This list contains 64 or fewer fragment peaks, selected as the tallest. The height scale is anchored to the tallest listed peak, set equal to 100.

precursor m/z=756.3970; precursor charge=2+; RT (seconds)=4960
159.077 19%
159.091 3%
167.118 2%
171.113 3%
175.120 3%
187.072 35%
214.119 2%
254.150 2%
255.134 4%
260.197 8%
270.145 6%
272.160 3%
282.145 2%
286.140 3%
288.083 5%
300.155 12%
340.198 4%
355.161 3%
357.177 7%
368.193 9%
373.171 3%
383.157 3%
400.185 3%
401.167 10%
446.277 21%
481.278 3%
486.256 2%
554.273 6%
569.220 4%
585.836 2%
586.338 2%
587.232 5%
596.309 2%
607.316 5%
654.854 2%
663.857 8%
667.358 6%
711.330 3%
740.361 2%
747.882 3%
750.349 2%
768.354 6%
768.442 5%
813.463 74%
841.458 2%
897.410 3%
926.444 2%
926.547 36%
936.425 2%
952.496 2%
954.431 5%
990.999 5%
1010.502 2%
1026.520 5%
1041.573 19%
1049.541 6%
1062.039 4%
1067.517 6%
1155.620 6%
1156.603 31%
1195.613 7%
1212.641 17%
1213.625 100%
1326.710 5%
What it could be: {"DALGNDIKAGE[-18.0106]WLK": "75%", "other": "25%"}
Identified fragments: 159.077 a2, 159.091 immonium W, 171.113 int LG, 187.072 b2, 260.197 y2, 272.160 a3, 282.145 b3-18, 300.155 b3, 357.177 b4, 368.193 int KAGE[-18.0106], 400.185 int LGND, 446.277 y3, 569.220 b6-17, 654.854 y12-17(2+), 667.358 y6-18, 747.882 parent-17(2+), 813.463 y7, 926.547 y8, 1041.573 y9, 1155.620 y10, 1195.613 y11-17, 1212.641 y11

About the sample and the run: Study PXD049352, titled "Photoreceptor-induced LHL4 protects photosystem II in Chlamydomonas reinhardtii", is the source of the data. The biological source of the sample is Chlamydomonas reinhardtii. Digested with trypsin. Instrument for these spectra: Orbitrap Exploris 480.